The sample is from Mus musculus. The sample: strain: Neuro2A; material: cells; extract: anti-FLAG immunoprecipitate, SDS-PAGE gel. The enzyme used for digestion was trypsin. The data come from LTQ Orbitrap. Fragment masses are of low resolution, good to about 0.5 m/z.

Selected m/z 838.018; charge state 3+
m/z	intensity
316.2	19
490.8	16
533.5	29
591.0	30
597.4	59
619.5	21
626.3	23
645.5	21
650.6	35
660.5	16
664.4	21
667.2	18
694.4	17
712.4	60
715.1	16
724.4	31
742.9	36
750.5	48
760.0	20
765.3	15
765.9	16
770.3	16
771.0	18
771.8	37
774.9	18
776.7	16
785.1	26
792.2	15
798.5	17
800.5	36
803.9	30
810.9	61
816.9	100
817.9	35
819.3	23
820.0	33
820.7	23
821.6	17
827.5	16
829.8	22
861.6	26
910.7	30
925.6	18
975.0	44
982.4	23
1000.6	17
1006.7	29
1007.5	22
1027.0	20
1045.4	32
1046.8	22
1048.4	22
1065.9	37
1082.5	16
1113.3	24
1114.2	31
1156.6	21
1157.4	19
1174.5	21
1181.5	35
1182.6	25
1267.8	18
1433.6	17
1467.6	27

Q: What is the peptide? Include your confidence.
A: {"ISSPDYKDC[Carbamidomethyl]NSAEAM[Oxidation]DDFM[Oxidation]KR": "99%"}

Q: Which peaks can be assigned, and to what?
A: {"712.4": "y5", "597.4": "y4", "771.8": "y19 3+", "800.5": "y20 3+", "1045.4": "y8", "591.0": "b10 2+", "803.9": "y13 2+", "1006.7": "y16 2+", "1467.6": "b13", "861.6": "y14 2+", "1113.3": "y18 2+", "1048.4": "b9-H2O", "1156.6": "y19 2+ or y9-H2O", "1174.5": "y9", "925.6": "y15 2+", "667.2": "y11 2+", "694.4": "y5-H2O", "827.5": "y6"}

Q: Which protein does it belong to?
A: 6-phosphofructo-2-kinase/fructose-2, 6-biphosphatase 3 splice variant 2 (Pfkfb3, A7UAK5), residues 170 to 190.